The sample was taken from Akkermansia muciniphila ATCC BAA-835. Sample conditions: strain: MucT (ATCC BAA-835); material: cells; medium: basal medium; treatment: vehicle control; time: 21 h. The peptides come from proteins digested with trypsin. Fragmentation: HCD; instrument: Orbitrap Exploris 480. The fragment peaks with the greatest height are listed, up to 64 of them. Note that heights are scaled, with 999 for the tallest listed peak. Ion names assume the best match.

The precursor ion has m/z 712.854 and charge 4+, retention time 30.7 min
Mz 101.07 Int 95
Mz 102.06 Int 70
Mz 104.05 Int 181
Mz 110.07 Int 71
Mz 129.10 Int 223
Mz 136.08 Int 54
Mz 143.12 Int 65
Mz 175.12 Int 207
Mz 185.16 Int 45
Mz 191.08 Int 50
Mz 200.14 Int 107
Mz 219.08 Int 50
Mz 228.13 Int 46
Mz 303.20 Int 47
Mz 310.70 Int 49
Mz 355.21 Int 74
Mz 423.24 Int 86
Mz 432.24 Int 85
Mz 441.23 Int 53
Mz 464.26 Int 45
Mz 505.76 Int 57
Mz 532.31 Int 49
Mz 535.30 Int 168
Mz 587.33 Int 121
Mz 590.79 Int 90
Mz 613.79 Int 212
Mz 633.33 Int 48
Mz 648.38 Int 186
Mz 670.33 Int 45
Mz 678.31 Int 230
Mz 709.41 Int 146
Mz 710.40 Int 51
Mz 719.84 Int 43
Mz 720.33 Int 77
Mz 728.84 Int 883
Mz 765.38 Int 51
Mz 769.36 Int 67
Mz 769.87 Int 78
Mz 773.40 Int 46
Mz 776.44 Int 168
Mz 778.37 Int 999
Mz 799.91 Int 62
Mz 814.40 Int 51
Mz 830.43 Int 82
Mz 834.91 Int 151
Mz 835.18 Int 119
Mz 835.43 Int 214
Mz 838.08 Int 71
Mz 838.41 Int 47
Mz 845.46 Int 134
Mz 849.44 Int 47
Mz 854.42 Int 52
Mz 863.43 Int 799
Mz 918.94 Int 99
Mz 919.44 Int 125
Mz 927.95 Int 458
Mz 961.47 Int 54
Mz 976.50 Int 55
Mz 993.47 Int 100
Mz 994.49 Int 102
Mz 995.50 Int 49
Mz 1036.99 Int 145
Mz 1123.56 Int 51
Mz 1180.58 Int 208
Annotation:
175.12,y1+ +R
709.41,y5+
355.21,y5++
441.23,y7++ +GD
505.76,y8++ +E
613.79,y10++ +SE
678.31,y11++ +E
728.84,y12++ +T
778.37,y13++ +V
834.91,y14++ +I
863.43,y15++ +G
927.95,y16++ +E
993.47,y17++ +M
1036.99,y18++ +S
464.26,b4+
535.30,b5+ +A
648.38,b6+ +L
776.44,b7+ +Q
432.24,b8++ +S
1123.56,b10+ +ME
1180.58,b11+ +G
590.79,b11++
719.84,y12-H2O++
720.33,y12-NH3++
769.36,y13-H2O++
769.87,y13-NH3++
854.42,y15-H2O++
918.94,y16-H2O++
919.44,y16-NH3++
845.46,b8-H2O+
423.24,b8-H2O++
976.50,b9-H2O+
185.16,a2+
191.08,SM-CO internal
219.08,SM internal
101.07,immonium Q
102.06,immonium E
104.05,immonium M
110.07,immonium H
136.08,immonium Y
Rank 1: LVHNALQSMEGIVTESEEGDSRYKR, probability 0.99
PTMs: none; Calculated mass: 2847.3821 Da; Matched intensity: 79%; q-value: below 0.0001; Residues whose order the peaks leave open: L1-N4, S16-E17, G19-D20, S21-K24